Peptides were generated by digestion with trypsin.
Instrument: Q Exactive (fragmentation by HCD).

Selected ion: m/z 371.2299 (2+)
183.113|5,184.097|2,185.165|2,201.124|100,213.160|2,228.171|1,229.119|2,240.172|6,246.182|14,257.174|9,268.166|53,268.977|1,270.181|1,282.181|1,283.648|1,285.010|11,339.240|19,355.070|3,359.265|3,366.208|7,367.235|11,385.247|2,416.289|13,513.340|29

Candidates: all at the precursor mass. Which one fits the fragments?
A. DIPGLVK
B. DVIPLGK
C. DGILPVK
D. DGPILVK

Final answer: A, DIPGLVK.

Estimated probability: 0.95
Annotated peaks:
y_2	246.18
y_3	359.27
y_4	416.29
y_5	513.34
y_5^2	257.17
b_2	229.12
y_2-H2O	228.17
a_2	201.12
internal-LV-CO	185.17
internal-LV	213.16
internal-IPG	268.17
internal-GLV	270.18
internal-PGLV	367.24